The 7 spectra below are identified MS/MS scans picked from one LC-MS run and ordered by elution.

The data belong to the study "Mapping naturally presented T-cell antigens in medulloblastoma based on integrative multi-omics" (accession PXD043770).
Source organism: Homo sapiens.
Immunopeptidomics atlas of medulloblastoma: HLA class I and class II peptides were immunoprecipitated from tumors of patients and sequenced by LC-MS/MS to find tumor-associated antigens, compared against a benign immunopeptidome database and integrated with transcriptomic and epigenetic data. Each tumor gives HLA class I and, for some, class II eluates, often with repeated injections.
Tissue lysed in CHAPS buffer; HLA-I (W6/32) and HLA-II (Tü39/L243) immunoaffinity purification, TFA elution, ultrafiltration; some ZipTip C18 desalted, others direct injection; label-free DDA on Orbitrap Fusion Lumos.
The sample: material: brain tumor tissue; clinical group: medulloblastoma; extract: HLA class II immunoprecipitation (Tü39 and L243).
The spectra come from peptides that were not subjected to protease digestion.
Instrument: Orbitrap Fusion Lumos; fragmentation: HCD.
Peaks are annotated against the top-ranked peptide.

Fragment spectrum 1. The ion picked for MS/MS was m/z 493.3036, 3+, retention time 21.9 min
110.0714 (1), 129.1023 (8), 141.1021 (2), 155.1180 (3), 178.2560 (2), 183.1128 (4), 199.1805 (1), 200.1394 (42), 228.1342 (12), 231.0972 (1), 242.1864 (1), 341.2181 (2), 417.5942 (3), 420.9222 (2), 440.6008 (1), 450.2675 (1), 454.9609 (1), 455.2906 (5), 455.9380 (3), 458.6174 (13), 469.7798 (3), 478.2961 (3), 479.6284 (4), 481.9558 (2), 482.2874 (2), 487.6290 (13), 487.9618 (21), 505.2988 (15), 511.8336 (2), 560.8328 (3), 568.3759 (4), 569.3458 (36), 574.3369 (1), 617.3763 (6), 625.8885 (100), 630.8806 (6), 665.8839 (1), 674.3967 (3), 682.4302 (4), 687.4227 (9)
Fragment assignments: 625.8885 = y11++ | 200.1394 = a2 | 569.3458 = y10++ | 487.9618 = precursor-NH3+++ isotope | 505.2988 = y9++ | 487.6290 = precursor-NH3+++ | 228.1342 = b2 | 617.3763 = y11-NH3++ | 455.2906 = y12+++ | 682.4302 = y12++ | 560.8328 = y10-NH3++ | 417.5942 = y11+++ | 469.7798 = y8++ | 341.2181 = b3 | 231.0972 = y2 | 242.1864 = internal-IK
Top candidate: NIIKAAPRKRVPD, probability 99%
Chemical formula: C65H116N22O17

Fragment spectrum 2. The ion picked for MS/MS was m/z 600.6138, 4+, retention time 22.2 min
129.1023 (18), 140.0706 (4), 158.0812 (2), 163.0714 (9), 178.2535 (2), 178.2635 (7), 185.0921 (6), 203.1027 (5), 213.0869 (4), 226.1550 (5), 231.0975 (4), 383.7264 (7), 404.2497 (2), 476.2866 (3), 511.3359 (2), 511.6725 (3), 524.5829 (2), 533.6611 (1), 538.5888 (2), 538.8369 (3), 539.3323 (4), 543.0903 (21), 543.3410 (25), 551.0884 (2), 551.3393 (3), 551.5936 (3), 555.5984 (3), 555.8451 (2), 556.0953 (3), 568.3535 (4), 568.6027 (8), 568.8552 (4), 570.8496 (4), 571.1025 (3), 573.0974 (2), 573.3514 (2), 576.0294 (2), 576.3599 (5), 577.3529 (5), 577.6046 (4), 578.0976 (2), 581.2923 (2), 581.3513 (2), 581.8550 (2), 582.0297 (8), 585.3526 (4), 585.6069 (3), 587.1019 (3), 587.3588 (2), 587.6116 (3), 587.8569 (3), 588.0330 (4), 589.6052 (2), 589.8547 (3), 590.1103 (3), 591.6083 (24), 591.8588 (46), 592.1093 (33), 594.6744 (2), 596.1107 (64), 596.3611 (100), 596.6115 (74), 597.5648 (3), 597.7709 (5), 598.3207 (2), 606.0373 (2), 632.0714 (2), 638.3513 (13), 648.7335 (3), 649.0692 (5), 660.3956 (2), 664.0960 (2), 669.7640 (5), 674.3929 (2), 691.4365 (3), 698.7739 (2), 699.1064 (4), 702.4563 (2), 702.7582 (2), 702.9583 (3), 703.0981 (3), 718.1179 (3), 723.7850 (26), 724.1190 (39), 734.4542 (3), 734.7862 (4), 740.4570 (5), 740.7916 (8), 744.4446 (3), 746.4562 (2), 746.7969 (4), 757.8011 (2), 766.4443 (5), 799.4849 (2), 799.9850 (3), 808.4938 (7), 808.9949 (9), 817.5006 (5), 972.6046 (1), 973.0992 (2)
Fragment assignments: 596.3611 = precursor-NH3++++ | 596.6115 = precursor-NH3++++ isotope | 596.1107 = precursor-H2O++++ | 724.1190 = y18+++ isotope | 723.7850 = y18+++ | 543.3410 = y18++++ isotope | 543.0903 = y18++++ | 638.3513 = y6 | 808.9949 = b13-H2O++ isotope | 163.0714 = y2 | 568.6027 = y19++++ isotope | 808.4938 = b13-H2O++ | 383.7264 = y7++ | 203.1027 = a2 | 817.5006 = b13++ | 766.4443 = y7 | 649.0692 = y16+++ isotope | 568.8552 = y19++++ 2nd isotope | 588.0330 = b14+++ | 568.3535 = y19++++ | 213.0869 = b2-H2O | 746.7969 = b18+++ isotope | 231.0975 = b2 | 476.2866 = internal-SFKL | 691.4365 = y17+++ | 648.7335 = y16+++ | 744.4446 = b12-H2O++ | 746.4562 = b18+++ | 404.2497 = y4 | 973.0992 = y16++ isotope | 606.0373 = y15+++ | 972.6046 = y16++
Top candidate: ETPKKKKKRFSFKKSFKLSG, probability 90%
Chemical formula: C112H187N31O27

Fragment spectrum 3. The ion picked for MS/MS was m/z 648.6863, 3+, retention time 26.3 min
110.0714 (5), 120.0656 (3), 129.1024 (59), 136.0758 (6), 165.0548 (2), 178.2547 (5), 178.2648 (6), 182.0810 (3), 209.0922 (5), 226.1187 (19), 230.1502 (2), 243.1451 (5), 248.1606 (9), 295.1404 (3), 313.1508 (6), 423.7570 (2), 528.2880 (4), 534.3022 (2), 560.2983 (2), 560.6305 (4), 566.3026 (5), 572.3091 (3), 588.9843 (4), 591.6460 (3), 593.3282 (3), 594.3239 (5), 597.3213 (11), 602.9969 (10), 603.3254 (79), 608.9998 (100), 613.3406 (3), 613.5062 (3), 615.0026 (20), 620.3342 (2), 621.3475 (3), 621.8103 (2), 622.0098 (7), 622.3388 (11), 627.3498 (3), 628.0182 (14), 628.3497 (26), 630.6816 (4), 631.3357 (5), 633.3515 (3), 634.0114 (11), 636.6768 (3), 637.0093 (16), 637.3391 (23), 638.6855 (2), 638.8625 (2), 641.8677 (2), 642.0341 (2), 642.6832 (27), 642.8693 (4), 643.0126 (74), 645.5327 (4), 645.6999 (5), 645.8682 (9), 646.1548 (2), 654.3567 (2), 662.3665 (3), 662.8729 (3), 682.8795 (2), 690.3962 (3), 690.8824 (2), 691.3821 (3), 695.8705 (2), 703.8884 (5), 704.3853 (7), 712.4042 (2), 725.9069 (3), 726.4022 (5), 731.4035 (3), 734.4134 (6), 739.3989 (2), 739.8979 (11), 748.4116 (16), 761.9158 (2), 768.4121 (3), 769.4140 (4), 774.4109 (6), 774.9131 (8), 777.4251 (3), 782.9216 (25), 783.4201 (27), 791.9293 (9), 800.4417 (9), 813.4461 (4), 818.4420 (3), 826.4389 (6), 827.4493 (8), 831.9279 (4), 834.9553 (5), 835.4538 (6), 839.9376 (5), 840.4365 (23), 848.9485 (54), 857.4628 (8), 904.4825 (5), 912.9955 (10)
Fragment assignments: 643.0126 = precursor-NH3+++ | 848.9485 = b14++ | 642.6832 = precursor-H2O+++ | 783.4201 = b13-NH3++ | 782.9216 = b13-H2O++ | 840.4365 = b14-NH3++ | 748.4116 = b12++ | 739.8979 = b12-NH3++ | 912.9955 = b15++ | 248.1606 = y2 | 791.9293 = b13++ | 704.3853 = b11-NH3++ | 136.0758 = imm(Y) | 904.4825 = b15-NH3++ | 703.8884 = b11-H2O++ | 839.9376 = b14-H2O++ | 120.0656 = y1 | 662.8729 = b10++ isotope | 662.3665 = b10++ | 423.7570 = b6++ | 739.3989 = b12-H2O++ | 534.3022 = b4 | 230.1502 = y2-H2O
Top candidate: LTYRRRLSYNTASNKT, probability 99%
Chemical formula: C83H138N28O26

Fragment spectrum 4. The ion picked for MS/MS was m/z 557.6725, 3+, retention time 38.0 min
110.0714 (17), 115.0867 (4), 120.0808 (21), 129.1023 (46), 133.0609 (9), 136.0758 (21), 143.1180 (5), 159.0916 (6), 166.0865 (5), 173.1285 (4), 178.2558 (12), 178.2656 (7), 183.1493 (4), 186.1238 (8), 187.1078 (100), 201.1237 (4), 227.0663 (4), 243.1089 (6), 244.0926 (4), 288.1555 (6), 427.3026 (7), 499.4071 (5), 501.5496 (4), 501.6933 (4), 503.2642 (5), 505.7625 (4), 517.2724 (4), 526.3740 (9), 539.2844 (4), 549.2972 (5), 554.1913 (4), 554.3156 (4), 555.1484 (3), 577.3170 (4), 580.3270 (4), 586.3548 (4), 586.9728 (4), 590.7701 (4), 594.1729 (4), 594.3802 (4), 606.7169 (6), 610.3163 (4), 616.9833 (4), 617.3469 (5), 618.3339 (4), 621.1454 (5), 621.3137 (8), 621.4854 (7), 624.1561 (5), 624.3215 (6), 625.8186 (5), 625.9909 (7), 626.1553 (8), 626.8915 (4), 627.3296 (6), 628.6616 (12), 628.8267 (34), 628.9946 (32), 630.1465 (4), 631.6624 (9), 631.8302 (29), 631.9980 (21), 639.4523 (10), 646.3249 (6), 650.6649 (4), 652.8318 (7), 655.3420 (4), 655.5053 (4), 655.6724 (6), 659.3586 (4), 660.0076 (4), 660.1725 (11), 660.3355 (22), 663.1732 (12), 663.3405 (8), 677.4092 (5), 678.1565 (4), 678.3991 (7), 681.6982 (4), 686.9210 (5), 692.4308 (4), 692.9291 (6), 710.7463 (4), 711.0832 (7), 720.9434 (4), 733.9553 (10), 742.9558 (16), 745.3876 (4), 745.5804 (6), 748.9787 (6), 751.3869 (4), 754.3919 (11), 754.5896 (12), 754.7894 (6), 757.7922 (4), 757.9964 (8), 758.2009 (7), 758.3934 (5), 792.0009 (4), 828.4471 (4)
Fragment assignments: 187.1078 = y2 | 742.9558 = b14++ | 733.9553 = b14-H2O++ | 639.4523 = b6 | 526.3740 = b5 | 186.1238 = b2 | 427.3026 = b4 | 692.9291 = b13++ isotope | 288.1555 = y3 | 692.4308 = b13++ | 586.3548 = b11++
Top candidate: GKKLVLSSEKTVLTPA, probability 90%
Chemical formula: C75H135N19O23

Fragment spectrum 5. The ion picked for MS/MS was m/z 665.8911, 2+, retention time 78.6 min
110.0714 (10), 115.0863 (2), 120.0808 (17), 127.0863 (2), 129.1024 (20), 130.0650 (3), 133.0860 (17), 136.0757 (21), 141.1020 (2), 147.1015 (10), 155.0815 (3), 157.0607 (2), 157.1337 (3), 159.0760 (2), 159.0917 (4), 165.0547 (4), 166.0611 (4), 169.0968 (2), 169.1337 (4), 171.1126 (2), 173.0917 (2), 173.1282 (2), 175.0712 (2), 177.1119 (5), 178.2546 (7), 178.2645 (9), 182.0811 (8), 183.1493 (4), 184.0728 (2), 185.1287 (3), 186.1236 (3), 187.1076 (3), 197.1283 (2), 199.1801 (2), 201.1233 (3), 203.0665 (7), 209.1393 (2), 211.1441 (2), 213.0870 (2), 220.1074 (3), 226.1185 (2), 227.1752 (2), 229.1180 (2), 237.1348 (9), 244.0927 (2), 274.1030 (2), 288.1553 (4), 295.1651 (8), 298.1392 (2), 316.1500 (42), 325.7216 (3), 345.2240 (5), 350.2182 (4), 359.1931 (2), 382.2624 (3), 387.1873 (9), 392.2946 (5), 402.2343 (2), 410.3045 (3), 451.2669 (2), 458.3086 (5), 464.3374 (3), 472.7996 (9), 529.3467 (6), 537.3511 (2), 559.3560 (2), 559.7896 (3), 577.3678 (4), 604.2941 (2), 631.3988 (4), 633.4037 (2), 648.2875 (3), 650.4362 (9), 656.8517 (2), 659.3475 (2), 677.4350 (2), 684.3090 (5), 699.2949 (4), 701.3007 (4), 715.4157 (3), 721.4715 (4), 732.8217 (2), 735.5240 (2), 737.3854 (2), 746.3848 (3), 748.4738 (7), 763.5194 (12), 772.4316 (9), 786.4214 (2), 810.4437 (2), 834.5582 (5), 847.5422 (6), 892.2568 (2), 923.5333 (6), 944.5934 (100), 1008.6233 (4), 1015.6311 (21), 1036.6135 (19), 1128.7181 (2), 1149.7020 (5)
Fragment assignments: 944.5934 = y8 | 316.1500 = b3 | 136.0757 = imm(Y) | 1015.6311 = y9 | 1036.6135 = b10 | 650.4362 = internal-PVARLL | 387.1873 = b4 | 472.7996 = y8++ | 182.0811 = y1 | 295.1651 = y2 | 203.0665 = b2 | 748.4738 = y6 | 847.5422 = y7 | 923.5333 = b9 | 1149.7020 = b11 | 169.1337 = internal-PV-CO | 1008.6233 = a10 | 288.1553 = a3 | 185.1287 = internal-IA | 157.1337 = internal-IA-CO | 201.1233 = internal-DI-CO | 810.4437 = b8 | 169.0968 = internal-AP | 141.1020 = internal-AP-CO | 359.1931 = a4 | 197.1283 = internal-PV | 227.1752 = internal-LL | 537.3511 = internal-PVARL | 175.0712 = a2 | 298.1392 = b3-H2O | 229.1180 = internal-DI | 199.1801 = internal-LL-CO | 171.1126 = internal-VA | 1128.7181 = y10 | 677.4350 = y5
Top candidate: SDIAPVARLLIY, probability 99%
Chemical formula: C62H103N15O17

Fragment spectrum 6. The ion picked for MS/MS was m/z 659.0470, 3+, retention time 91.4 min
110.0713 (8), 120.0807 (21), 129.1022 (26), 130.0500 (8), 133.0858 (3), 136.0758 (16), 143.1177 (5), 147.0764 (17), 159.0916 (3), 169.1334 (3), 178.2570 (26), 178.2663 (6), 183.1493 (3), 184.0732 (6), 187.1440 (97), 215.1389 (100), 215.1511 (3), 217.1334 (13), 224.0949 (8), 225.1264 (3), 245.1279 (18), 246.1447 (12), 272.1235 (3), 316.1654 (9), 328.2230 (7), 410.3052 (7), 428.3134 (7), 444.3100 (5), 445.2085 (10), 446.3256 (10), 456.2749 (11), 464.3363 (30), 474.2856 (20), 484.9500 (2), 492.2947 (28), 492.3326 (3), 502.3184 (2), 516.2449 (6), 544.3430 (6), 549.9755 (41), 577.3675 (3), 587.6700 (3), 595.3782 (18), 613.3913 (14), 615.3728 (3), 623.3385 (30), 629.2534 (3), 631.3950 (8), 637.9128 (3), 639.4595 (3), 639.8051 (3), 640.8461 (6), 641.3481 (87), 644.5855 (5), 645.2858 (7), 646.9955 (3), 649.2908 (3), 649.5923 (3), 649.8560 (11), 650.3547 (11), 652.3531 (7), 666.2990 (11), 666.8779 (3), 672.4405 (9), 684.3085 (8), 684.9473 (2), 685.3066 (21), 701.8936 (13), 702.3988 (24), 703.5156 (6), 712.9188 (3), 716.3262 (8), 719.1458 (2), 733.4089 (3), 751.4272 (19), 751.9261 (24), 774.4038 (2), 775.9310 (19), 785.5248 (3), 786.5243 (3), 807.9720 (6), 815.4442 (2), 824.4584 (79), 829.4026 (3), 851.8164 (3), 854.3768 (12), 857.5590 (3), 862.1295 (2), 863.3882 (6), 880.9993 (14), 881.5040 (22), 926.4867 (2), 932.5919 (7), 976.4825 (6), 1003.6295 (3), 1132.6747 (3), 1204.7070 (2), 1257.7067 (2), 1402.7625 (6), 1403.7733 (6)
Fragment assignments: 215.1389 = b2 | 187.1440 = a2 | 824.4584 = y15++ | 549.9755 = y15+++ | 702.3988 = y13++ | 881.5040 = y16++ isotope | 120.0807 = imm(F) | 775.9310 = y14++ | 147.0764 = y1 | 880.9993 = y16++ | 246.1447 = y2 | 445.2085 = internal-PFAE | 316.1654 = internal-PFA | 672.4405 = y6 | 130.0500 = y1-NH3 | 932.5919 = y8 | 645.2858 = internal-PFAEAE | 328.2230 = b3 | 544.3430 = y5 | 516.2449 = internal-PFAEA | 1003.6295 = y9 | 587.6700 = y16+++ | 1132.6747 = y10 | 785.5248 = y7 | 272.1235 = internal-AEA | 666.8779 = y12++ | 502.3184 = y9++
Top candidate: TLLPFAEAEAFLKKAVVQ, probability 99%
Chemical formula: C94H151N21O25

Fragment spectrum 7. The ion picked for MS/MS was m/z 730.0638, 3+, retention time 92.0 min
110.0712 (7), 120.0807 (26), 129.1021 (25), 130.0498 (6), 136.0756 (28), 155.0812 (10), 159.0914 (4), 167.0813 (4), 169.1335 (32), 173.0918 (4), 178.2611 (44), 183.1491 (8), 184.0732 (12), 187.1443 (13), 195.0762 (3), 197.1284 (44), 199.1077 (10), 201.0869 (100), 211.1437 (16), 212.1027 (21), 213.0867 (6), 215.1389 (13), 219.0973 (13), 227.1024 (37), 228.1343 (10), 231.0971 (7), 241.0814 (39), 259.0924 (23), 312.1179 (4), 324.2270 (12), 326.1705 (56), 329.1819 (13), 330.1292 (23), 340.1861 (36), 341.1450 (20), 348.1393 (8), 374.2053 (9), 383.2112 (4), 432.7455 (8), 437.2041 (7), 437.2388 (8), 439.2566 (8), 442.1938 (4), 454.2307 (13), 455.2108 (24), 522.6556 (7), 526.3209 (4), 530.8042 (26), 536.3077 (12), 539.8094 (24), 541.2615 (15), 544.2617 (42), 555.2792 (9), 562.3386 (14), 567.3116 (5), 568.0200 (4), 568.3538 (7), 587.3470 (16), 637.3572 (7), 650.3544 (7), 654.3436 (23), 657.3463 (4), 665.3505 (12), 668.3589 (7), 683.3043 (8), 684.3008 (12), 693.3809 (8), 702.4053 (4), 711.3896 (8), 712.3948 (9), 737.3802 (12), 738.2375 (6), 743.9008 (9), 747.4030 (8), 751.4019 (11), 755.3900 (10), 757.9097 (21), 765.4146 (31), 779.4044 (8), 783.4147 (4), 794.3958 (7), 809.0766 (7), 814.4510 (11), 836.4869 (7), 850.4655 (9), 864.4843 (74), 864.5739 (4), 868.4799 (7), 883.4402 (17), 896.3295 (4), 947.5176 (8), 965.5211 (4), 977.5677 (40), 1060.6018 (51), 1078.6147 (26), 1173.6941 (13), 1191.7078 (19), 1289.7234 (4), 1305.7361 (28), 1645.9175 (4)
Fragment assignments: 201.0869 = y2-H2O | 864.4843 = b8 | 326.1705 = internal-PVE | 1060.6018 = b10-H2O | 544.2617 = y5 | 977.5677 = b9 | 340.1861 = internal-IPE | 765.4146 = b7 | 1305.7361 = b12 | 1078.6147 = b10 | 455.2108 = internal-PVEE | 330.1292 = y3-H2O | 654.3436 = internal-PESQVI | 341.1450 = internal-NPE | 1191.7078 = b11 | 883.4402 = y8 | 211.1437 = b2 | 541.2615 = internal-PESQV | 454.2307 = internal-INPE | 219.0973 = y2 | 329.1819 = internal-TIN | 1173.6941 = b11-H2O | 324.2270 = b3 | 536.3077 = internal-PELPV | 665.3505 = internal-PELPVE | 747.4030 = b7-H2O | 183.1491 = a2 | 439.2566 = internal-ELPV | 437.2388 = internal-PIPE | 348.1393 = y3 | 836.4869 = a8 | 637.3572 = b6 | 442.1938 = internal-PESQ | 657.3463 = y6
Top candidate: LPIPESQVITINPELPVEEA, probability 99%
Chemical formula: C99H162N22O33